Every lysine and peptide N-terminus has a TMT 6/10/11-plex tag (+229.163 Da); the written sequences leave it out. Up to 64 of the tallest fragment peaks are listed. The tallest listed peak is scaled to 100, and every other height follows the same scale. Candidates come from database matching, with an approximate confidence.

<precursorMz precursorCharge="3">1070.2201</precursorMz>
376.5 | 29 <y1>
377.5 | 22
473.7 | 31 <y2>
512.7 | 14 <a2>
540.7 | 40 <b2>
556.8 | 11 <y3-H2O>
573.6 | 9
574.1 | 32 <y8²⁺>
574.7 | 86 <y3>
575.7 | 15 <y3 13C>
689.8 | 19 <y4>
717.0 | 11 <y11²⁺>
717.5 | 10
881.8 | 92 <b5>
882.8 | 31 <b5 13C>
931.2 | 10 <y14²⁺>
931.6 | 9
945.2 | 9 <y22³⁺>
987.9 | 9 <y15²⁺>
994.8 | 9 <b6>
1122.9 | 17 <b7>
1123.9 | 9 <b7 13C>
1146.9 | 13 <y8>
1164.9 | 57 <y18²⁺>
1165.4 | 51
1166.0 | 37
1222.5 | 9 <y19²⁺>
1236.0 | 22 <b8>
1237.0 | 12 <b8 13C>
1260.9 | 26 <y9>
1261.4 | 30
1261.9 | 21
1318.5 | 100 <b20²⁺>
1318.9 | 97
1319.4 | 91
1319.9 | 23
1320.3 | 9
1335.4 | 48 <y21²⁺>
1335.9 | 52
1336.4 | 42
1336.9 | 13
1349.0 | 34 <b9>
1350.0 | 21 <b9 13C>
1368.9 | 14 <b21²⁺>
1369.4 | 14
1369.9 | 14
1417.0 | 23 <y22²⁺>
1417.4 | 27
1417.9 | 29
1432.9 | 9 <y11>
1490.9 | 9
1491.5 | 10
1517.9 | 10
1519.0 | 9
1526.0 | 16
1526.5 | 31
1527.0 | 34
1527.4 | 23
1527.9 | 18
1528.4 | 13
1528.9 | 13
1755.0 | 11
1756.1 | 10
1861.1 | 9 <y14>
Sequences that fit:
1) FYPEDLQLIWLEN[Deamidated]GNVSRN[Deamidated]DTPK (confidence 50%)
2) FYPEDLQLIWLENGN[Deamidated]VSRN[Deamidated]DTPK (confidence 35%)
3) FYPEDLQLIWLEN[Deamidated]GN[Deamidated]VSRNDTPK (confidence 10%)
Precursor neutral mass: 3207.638 Da

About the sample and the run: Origin (species): Mus musculus. The sample: material: cerebral cortex; time: adult; extract: N-glycopeptides (HILIC and multi-lectin enrichment, PNGase F deglycosylated); fraction: 9. The protease here was trypsin. Acquired on Orbitrap Fusion Lumos with CID. Fragment masses are of low resolution, good to about 0.5 m/z.